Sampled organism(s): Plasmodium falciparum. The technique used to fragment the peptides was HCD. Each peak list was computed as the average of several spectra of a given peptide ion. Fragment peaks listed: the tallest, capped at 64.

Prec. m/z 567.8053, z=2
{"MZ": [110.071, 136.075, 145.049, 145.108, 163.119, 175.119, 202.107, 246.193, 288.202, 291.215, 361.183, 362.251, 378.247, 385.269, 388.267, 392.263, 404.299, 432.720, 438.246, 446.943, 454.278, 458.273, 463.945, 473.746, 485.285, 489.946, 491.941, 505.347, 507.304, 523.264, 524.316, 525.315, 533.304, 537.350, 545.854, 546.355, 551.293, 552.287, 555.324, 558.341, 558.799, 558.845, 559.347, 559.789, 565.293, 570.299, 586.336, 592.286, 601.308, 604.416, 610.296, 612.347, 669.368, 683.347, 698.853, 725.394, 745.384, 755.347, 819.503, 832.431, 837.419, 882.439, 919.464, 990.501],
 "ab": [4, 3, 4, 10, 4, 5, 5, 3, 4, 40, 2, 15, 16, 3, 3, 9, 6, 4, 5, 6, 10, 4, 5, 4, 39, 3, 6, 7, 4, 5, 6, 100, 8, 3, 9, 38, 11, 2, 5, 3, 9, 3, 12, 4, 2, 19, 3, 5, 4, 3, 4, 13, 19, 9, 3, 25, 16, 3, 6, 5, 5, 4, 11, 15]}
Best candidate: [iTRAQ4plex]-ASYGSYAK[iTRAQ4plex]
Confidence: very strong
Modified residues: an iTRAQ 4-plex tag on the N-terminus and an iTRAQ 4-plex tag on K8
Chemical formula: C46[13C]6H79N11[15N]2O15
Calculated monoisotopic mass: 1133.5961 Da
Matched intensity: 40%
Fragment annotation:
525.315	y3
291.215	y1
669.368	y5
362.251	y2
612.347	y4
919.464	y7
145.108	whole tag
558.799	precursor-H2O^2+
592.286	b5-H2O
832.431	y6
438.246	a3
523.264	b4
610.296	b5
507.304	y3-H2O
136.075	imm. Y
755.347	b6-H2O